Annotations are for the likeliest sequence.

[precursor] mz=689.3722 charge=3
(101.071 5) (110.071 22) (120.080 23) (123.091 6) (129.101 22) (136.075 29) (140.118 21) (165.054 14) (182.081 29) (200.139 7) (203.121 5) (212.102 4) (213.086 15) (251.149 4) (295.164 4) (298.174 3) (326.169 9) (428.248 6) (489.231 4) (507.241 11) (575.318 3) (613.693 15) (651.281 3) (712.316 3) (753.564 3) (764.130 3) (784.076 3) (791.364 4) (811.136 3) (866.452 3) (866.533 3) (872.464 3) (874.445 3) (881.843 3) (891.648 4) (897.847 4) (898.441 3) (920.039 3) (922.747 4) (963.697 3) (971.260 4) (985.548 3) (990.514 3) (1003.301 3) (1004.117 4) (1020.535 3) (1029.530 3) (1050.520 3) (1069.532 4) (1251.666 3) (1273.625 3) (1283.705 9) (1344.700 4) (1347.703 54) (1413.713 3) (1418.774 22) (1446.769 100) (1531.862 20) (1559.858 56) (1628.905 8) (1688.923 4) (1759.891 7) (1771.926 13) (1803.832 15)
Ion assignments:
y1: 182.08
y2: 295.16
y4: 507.24
b4: 428.25
b5: 575.32
b11: 1347.70
b12: 1446.77
b13: 1559.86
b15: 1771.93
y4-H2O: 489.23
b11-CH4SO: 1283.71
a12: 1418.77
a13: 1531.86
internal-PD: 213.09
internal-IPD: 326.17
imm. F: 120.08
imm. Y: 136.08
Putative IDs:
- ADKIFLERNIM[Oxidation]VIPDLY (90%)
Mods: oxidation on M11; Calculated monoisotopic mass: 2065.0918 Da; Backbone bonds with an ion: 7 of 16; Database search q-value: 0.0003; Protein match: Glutamate dehydrogenase 1, mitochondrial (GLUD1, P00366); Position in protein: 413-429; Taxon: Bos taurus; Neutral mass: 2065.095 Da; Order not fixed by the main ion series: A1-I4, L6-M11, P14-D15

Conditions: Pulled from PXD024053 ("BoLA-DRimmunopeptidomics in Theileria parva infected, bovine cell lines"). The biological source of the sample is Bos taurus. Digestion protocol: none (no protease).